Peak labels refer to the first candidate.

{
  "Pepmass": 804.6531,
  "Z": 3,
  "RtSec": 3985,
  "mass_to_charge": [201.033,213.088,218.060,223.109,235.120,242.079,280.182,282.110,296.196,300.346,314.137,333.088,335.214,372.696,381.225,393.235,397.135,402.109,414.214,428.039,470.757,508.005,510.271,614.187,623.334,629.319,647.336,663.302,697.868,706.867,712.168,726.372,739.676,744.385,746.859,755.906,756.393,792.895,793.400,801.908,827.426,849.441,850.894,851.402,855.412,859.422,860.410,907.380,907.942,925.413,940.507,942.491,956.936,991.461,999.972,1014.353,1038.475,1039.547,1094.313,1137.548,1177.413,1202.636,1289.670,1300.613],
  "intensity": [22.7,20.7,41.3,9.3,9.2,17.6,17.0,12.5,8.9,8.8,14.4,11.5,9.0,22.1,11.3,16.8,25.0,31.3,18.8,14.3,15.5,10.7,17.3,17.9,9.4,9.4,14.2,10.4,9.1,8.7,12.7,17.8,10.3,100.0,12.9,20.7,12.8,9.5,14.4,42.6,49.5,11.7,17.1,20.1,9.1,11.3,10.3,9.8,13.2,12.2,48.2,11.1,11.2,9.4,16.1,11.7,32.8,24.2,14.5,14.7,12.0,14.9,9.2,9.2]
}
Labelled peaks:
ion	m/z
y2 +EK[+4.0251]	280.182
y4 +TE	510.271
y5 +H	647.336
y6 +P	744.385
y6++	372.696
y7 +T[+79.9663]	925.413
y8 +L	1038.475
y9 +V	1137.548
y10 +Y	1300.613
y14++	850.894
y16++ +PD	956.936
b2 +GC[+57.0215]	218.060
b3 +D	333.088
b6 +S[+79.9663]PD	712.168
y5-H2O	629.319
y6-H2O	726.372
y7-H3PO4	827.426
y7-H2O	907.380
y7-H3PO4++	414.214
y8-H3PO4	940.507
y8-H3PO4++	470.757
y10-H3PO4	1202.636
y11-H3PO4	1289.670
y14-H3PO4++	801.908
y15-H3PO4++	859.422
y16-H3PO4++	907.942
b4-H3PO4	402.109
b6-H3PO4	614.187
b10-H3PO4	1014.353
b10-H2O	1094.313
b11-H3PO4	1177.413
internal-PD	213.088
internal-PH	235.120
internal-PDT	314.137
internal-PDTSYV	663.302
y14++ isotope	851.402
Putative peptide: GC[+57.0215]DS[+79.9663]PDPDTSYVLT[+79.9663]PHTEEK[+4.0251] [confident, 99%]
Formula: C94H140[2H]4N24O44P2S
Calculated monoisotopic mass: 2410.9215 Da
Mass error: +6.6 ppm
Intensity explained: 67%
Backbone bonds with an ion: 12 of 19
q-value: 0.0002
Protein's organism: Homo sapiens
Residues whose order the peaks leave open: G1-C2, P5-D6, P7-S10, T17-E18, E19-K20

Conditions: The sample comes from Homo sapiens. Conditions of this sample: strain: Jurkat (CD22BBz CAR clone) co-incubated with NALM6; material: cells; time: 15 min co-incubation; extract: phosphopeptides (TiO2 and Fe-NTA enrichment); fraction: high pH fraction 11. The sample was digested using trypsin. Which instrument and fragmentation? Q Exactive HF-X and HCD.